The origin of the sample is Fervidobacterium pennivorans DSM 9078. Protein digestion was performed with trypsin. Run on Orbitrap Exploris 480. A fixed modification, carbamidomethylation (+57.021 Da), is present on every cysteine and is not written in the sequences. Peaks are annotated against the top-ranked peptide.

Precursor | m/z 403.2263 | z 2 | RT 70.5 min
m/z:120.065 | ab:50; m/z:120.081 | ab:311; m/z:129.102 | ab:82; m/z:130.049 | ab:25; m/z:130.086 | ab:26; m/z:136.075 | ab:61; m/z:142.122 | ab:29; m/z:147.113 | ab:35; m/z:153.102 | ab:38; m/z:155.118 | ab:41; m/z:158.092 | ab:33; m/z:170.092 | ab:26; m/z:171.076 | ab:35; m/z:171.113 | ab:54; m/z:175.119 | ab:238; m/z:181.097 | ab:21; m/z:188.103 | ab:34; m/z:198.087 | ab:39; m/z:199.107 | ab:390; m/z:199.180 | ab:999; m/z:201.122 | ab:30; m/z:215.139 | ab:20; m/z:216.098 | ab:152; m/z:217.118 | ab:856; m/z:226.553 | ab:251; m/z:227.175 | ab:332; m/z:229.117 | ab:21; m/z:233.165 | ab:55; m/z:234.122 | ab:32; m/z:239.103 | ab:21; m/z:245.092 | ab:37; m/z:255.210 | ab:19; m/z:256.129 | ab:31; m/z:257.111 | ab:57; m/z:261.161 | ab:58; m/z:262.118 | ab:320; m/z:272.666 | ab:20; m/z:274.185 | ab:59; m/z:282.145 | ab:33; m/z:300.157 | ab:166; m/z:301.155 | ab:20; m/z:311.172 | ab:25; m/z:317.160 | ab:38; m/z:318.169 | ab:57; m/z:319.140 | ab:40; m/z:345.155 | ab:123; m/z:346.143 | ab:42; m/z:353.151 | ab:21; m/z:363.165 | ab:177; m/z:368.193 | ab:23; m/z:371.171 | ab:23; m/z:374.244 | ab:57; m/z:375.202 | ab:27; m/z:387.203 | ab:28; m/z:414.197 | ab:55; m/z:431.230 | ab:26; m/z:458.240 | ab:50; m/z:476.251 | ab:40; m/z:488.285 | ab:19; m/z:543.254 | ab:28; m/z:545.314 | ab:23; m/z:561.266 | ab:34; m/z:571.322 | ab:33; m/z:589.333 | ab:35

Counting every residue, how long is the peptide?
7 residues in total.

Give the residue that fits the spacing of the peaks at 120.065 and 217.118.
The gap amounts to 97.053; the matching residue is proline (P) at residue mass 97.053.

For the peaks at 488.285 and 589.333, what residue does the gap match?
The step is 101.048; threonine (T) has residue mass 101.048 and matches it.

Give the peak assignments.
a2 (199.180), y2 (217.118), y2-H2O (199.107), b2 (227.175), FN internal (262.118), F immonium (120.081), FNT internal (363.165), y3-H2O (300.157), NT internal (216.098), FNT-H2O internal (345.155), IF internal (261.161), y3 (318.169), b3 (374.244), y4-H2O (414.197), IF-CO internal (233.165), y1 (120.065), IFNT internal (476.251), NT-H2O internal (198.087), b5 (589.333), NT-CO internal (188.103), y5-H2O (561.266), b5-H2O (571.322), FN-CO internal (234.122), IFN internal (375.202), b4 (488.285)

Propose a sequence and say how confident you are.
1. LIFNTPT - high

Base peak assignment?
mz=199.180; ion=a2; description=the first 2 residues (LI), charge 1+, minus CO

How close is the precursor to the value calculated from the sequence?
The deviation from the calculated m/z of 403.2264 is -0.1 ppm.

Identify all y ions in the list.
y1, y2 and y3.

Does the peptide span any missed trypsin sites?
Missed cleavages: none.